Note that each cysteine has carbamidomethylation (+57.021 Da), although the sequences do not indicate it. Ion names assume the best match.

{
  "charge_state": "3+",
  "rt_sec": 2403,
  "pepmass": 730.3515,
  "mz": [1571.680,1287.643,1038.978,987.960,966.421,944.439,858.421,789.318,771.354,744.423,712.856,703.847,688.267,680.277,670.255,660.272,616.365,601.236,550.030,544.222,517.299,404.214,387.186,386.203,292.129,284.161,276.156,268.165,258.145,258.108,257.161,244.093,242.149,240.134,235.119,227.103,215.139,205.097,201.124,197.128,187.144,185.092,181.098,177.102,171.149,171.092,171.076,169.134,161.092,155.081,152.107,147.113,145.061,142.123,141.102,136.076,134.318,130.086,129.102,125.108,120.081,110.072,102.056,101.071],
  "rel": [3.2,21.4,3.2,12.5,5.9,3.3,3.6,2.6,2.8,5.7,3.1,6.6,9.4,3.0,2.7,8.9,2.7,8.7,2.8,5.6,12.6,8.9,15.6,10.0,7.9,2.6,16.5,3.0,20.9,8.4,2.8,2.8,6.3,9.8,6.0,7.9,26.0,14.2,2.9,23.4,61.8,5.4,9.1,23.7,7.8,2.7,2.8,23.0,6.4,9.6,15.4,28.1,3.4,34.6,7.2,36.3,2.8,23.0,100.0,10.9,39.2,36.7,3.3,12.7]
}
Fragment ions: 147.113 y1 +K, 276.156 y2 +E, 404.214 y3 +Q, 517.299 y4 +L, 616.365 y5 +V, 744.423 y6 +Q, 1287.643 y11, 712.856 y12++ +H, 858.421 y15++ +SGF, 944.439 y17++ +GD, 987.960 y18++ +S, 215.139 b2 +LT, 129.102 y1-H2O, 130.086 y1-NH3, 258.145 y2-H2O, 386.203 y3-H2O, 387.186 y3-NH3, 703.847 y12-H2O++, 197.128 b2-H2O, 284.161 b3-H2O, 187.144 a2, 145.061 internal SG, 177.102 internal GF-CO, 205.097 internal GF, 227.103 internal PE, 235.119 internal HP, 242.149 internal LQ, 244.093 internal DQ, 258.108 internal QE, 292.129 internal SGF, 544.222 internal PETTD, 101.071 imm. Q, 102.056 imm. E, 110.072 imm. H, 120.081 imm. F
Best match: LTSGDSGFHPETTDQVLQEK
Confidence: 0.99
Calculated mass: 2188.0284 Da
Precursor error: +1.9 ppm
Share of listed intensity explained: 70%
Backbone bonds with an ion: 11 of 19
Source protein: Telomerase protein component 1 (Tep1, P97499)
Location: 229-248
Measured neutral mass: 2188.033 Da
Order not fixed by the main ion series: L1-T2, G4-D5, S6-F8, P10-D14

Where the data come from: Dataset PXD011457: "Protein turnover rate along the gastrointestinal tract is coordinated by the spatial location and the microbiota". The biological material was derived from Mus musculus. The sample: fraction: SAX fraction pH 3. Enzyme used for proteolysis: trypsin. Fragmentation = HCD.